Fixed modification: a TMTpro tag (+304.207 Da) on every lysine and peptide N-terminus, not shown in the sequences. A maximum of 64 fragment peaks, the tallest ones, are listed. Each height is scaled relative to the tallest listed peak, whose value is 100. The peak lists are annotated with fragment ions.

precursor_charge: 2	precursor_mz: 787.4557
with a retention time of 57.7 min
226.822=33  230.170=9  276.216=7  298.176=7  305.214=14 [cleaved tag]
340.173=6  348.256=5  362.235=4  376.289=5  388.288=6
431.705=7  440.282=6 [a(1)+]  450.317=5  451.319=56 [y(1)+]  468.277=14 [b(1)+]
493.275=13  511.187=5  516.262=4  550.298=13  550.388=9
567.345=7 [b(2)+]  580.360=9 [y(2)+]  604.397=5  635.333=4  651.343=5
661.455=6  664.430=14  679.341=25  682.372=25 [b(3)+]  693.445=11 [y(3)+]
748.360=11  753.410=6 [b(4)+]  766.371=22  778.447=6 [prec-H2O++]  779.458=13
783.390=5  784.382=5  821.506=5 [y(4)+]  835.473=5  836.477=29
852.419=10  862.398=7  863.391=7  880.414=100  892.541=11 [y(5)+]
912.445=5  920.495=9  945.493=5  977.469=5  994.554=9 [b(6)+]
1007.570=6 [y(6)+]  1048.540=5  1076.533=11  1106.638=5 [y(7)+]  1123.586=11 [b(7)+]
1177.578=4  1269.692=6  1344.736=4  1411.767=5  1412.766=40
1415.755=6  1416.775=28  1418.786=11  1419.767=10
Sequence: YVDAQIEK
ID confidence: firm, 99%
Alternatives: nothing close
Modifications: only the fixed ones
Precursor mass error: -2.5 ppm
Backbone bonds with an ion: 7 of 7
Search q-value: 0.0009
Organism: Bdellovibrio bacteriovorus
Order taken from the database: none

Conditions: The biological material was derived from Bdellovibrio bacteriovorus HD100. Sample conditions: strain: HD100 and K-12 MG1655; material: cell pellet; genotype: wild type; medium: Ca/HEPES buffer. Digestion enzyme: trypsin. Instrument for these spectra: Orbitrap Fusion Lumos.